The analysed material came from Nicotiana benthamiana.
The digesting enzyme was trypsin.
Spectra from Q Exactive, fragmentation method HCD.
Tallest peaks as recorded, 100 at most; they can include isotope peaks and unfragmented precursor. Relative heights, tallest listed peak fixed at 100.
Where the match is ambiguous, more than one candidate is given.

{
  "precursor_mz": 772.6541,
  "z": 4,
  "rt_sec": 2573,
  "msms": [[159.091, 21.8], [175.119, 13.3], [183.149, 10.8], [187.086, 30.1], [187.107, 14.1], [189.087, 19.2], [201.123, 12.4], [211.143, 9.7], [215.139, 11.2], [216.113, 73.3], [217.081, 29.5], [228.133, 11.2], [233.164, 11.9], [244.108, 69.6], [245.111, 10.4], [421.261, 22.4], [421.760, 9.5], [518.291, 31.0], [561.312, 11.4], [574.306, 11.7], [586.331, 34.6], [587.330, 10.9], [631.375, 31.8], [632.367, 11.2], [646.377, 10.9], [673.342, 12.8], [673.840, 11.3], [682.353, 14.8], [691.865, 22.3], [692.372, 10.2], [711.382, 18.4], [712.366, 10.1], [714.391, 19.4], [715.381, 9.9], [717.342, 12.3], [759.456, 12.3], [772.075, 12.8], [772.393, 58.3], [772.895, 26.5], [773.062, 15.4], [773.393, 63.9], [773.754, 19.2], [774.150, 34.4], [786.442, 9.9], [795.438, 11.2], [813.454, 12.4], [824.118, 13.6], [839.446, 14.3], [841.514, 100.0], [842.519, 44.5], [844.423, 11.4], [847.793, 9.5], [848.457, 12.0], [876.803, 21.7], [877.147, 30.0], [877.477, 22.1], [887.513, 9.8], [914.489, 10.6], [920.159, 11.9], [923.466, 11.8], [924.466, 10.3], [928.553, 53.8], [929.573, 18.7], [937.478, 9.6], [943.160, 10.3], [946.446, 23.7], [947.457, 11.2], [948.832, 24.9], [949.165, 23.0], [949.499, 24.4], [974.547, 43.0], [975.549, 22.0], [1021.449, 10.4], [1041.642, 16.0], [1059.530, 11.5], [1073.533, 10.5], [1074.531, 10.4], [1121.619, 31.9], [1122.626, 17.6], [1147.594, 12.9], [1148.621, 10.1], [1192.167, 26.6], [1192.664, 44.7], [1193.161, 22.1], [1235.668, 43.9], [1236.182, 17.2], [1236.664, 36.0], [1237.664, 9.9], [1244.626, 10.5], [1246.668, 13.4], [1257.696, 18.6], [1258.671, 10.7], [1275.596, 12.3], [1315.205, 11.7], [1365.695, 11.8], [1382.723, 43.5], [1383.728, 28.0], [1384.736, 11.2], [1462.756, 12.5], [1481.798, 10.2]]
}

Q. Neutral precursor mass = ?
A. By the relation M = (m/z − 1.00728) × 4, M is 3086.587 Da.

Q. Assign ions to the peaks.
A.
- y_5, 646.377
- y_6 +L, 759.456
- y_7 +Q, 887.513
- y_8 +S, 974.547
- y_9 +F, 1121.619
- y_9++, 561.312
- y_10 +N, 1235.668
- y_11 +F, 1382.723
- y_11++, 691.865
- y_12 +V, 1481.798
- y_21++, 1192.167
- y_22+++ +S, 824.118
- y_23+++ +A, 847.793
- y_24+++ +S, 876.803
- y_26+++ +SE, 948.832
- b_2 +GW, 244.108
- y_11-NH3, 1365.695
- b_17-H2O++, 844.423
- a_2, 216.113
- Imm-W, 159.091
- b_2 isotope, 245.111
- y_11++ isotope, 692.372
- y_26+++ isotope, 949.165
- y_26+++ 2nd isotope, 949.499
- y_8 isotope, 975.549
- y_9 isotope, 1122.626
- y_21++ isotope, 1192.664
- y_21++ 2nd isotope, 1193.161
- y_10 isotope, 1236.664
- y_10 2nd isotope, 1237.664
- y_11 isotope, 1383.728
- y_11 2nd isotope, 1384.736

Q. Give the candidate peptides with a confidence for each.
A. GWSESASPNVRGPPALVFNFSQLEEKLK (0.99)